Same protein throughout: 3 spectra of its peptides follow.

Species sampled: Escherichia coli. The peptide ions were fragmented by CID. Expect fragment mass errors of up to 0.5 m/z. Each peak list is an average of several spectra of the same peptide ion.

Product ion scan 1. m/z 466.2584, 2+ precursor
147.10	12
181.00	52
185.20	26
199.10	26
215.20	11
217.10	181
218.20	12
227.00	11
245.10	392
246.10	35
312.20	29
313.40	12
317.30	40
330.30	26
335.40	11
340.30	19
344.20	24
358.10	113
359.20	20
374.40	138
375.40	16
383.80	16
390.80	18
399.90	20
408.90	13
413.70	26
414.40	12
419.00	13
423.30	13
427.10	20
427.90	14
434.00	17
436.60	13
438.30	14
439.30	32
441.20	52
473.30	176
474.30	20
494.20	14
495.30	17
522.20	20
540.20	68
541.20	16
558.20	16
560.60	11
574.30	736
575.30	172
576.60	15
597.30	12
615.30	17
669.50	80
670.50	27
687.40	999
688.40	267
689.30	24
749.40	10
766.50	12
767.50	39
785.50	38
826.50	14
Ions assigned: y3 = 317.30 | y4 = 374.40 | y5 = 473.30 | y6 = 574.30 | y7 = 687.40 | y7++ = 344.20 | b2 = 245.10 | b3 = 358.10 | b8 = 785.50 | y7-H2O = 669.50 | b4-H2O = 441.20 | b5-H2O = 540.20 | b8-H2O = 767.50 | a2 = 217.10 | a3 = 330.30 | b3 iso1 = 359.20 | y4 iso1 = 375.40 | y5 iso1 = 474.30 | b5-H2O iso1 = 541.20 | y6 iso1 = 575.30 | y7 iso1 = 688.40
Possible peptides:
1. DELTVGGIK [99%]

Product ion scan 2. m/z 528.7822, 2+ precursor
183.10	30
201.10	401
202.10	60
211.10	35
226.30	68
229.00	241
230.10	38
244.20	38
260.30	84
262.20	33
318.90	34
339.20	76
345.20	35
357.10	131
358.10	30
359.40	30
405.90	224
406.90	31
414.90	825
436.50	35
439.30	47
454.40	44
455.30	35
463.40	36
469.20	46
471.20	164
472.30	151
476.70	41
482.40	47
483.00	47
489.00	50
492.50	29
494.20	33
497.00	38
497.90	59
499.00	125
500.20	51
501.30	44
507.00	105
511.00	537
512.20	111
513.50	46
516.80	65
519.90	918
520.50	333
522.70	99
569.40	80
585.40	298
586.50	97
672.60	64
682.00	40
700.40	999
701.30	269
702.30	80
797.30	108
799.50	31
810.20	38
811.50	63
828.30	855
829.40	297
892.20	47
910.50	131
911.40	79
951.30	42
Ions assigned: y2 = 260.30 | y3 = 359.40 | y5 = 585.40 | y6 = 700.40 | y7 = 828.30 | y7++ = 414.90 | b2 = 229.00 | b3 = 357.10 | b5 = 569.40 | b7 = 797.30 | b8 = 910.50 | y7-NH3 = 811.50 | y7-H2O++ = 405.90 | b2-H2O = 211.10 | b3-H2O = 339.20 | a2 = 201.10 | y8++ or y4-NH3 = 471.20 | precursor-H2O++ = 519.90 | b3 iso1 = 358.10 | y5 iso1 = 586.50 | y6 iso1 = 701.30 | y7 iso1 = 829.40 | b8 iso1 = 911.40
Possible peptides:
1. DIQDPEVIK [99%]

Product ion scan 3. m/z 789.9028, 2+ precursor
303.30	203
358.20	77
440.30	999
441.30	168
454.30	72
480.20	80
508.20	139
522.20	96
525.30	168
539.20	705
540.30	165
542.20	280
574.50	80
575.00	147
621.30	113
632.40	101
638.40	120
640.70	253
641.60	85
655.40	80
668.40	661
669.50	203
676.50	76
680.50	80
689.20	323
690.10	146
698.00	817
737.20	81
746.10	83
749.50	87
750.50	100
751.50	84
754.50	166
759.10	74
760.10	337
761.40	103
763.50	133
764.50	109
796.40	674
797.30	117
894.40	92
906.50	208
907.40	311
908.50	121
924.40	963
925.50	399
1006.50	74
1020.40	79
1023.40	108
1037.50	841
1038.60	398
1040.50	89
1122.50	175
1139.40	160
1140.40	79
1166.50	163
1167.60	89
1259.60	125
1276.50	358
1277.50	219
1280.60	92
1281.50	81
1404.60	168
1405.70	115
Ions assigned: y3 = 440.30 | y4 = 539.20 | y5 = 668.40 | y6 = 796.40 | y7 = 924.40 | y8 = 1037.50 | y9 = 1166.50 | y10 = 1280.60 | y10++ = 640.70 | y11++ = 698.00 | y12++ = 754.50 | b5 = 542.20 | b6 = 655.40 | b9 = 1040.50 | b10 = 1139.40 | b11 = 1276.50 | b12 = 1404.60 | y4-NH3 = 522.20 | y7-NH3 = 907.40 | y8-NH3 = 1020.40 | b5-NH3 = 525.30 | b8-NH3 = 894.40 | b9-NH3 = 1023.40 | b10-NH3 = 1122.50 | b11-NH3 = 1259.60 | y3 iso1 = 441.30 | y4 iso1 = 540.30 | y5 iso1 = 669.50 | y6 iso1 = 797.30 | y7-NH3 iso1 = 908.50 | y7 iso1 = 925.50 | y8 iso1 = 1038.60 | b10 iso1 = 1140.40 | y9 iso1 = 1167.60 | b11 iso1 = 1277.50 | y10 iso1 = 1281.50 | b12 iso1 = 1405.70
Possible peptides:
1. ALNNELQQEVHQR [99%]

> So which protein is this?
Bifunctional uridylyltransferase/uridylyl-removing enzyme (glnD, P27249).

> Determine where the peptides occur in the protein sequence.
DELTVGGIK (29-37), DIQDPEVIK (567-575), ALNNELQQEVHQR (867-879).

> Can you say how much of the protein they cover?
Together they cover 31 out of 890 residues (3%).